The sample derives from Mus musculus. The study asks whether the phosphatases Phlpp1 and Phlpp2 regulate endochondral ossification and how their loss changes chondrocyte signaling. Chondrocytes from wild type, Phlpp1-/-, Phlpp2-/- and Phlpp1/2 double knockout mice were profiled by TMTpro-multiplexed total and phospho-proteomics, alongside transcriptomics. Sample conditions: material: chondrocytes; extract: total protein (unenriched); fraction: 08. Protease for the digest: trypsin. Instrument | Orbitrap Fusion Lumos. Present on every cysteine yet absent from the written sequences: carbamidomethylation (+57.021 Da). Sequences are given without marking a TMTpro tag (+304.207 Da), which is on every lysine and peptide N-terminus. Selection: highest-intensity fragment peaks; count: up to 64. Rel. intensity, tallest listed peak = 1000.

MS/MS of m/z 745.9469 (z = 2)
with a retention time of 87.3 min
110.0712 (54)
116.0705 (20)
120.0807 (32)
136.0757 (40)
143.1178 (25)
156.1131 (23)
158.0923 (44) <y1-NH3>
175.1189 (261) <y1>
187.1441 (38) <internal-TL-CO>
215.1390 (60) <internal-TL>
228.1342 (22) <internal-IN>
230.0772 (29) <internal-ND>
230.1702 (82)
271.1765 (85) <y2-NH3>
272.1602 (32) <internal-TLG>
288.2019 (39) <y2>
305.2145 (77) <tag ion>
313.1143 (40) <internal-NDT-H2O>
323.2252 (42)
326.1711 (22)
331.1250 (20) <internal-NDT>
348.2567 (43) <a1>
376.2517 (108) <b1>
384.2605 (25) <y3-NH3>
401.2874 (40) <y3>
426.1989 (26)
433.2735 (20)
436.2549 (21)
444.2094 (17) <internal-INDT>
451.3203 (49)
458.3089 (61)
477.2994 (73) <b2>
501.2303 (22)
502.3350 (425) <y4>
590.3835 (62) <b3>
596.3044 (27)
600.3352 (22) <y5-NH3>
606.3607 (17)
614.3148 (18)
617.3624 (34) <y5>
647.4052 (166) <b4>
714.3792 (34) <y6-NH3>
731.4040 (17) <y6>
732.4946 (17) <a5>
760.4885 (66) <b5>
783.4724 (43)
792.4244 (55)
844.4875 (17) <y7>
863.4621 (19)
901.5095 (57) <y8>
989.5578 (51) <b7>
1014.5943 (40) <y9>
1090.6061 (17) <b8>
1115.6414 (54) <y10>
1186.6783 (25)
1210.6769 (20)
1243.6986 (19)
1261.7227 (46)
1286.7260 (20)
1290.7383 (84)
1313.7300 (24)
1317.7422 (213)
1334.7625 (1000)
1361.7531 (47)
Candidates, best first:
1. ATLGINDTLIR (99%)
Chemical formula: C59[13C]7H116N16[15N]2O20
Error: +0.2 ppm
Bond coverage: 10 of 10
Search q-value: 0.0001
Source protein: Cystathionine gamma-lyase (Cth, Q8VCN5)
Residues: 364-374
Taxon: Mus musculus
Precursor neutral mass: 1489.879 Da
Residues the ladder does not order: none